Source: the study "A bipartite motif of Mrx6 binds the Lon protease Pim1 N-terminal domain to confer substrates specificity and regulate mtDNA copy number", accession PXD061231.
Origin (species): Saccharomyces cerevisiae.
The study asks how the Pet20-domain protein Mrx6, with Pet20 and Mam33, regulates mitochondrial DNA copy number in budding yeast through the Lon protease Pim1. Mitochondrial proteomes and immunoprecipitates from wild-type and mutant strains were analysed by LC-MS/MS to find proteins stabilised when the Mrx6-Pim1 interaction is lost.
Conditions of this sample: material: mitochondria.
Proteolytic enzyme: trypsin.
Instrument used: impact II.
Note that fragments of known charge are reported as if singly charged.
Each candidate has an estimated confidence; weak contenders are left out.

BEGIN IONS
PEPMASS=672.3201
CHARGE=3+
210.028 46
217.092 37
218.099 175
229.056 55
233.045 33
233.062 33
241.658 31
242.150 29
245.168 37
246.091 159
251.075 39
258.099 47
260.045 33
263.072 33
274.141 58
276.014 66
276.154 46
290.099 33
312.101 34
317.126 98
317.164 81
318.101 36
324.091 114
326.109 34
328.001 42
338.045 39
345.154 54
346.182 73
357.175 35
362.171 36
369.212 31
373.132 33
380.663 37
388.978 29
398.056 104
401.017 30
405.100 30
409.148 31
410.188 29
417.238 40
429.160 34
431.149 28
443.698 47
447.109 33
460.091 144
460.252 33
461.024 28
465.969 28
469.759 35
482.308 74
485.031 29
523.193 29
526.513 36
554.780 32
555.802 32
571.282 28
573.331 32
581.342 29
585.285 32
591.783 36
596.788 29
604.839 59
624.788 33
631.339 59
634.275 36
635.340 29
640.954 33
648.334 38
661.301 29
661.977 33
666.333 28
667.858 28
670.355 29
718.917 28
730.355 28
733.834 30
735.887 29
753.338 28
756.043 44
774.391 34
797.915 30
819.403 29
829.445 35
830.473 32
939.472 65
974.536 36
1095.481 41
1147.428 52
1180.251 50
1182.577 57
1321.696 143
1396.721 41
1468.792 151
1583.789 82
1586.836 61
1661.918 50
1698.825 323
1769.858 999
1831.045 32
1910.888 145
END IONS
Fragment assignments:
mz,ion
555.802,y8(2+)
1321.696,y10
1583.789,y12
1698.825,y13
1769.858,y14
246.091,b2
317.126,b3
369.212,y5-NH3(2+)
218.099,a2
357.175,internal-LEN
Interpretation: NMADDFNPLENYFIRR (very likely, 90%)
Chemical formula: C89H131N25O27S; Mass error: +0.9 ppm; From protein: Protein SLF1 (SLF1, Q12034); Position in protein: 358-373; Organism: Saccharomyces cerevisiae; Precursor neutral mass: 2013.938 Da; Residues whose order the peaks leave open: N1-M2, D5-F6, N7-P8, L9-R16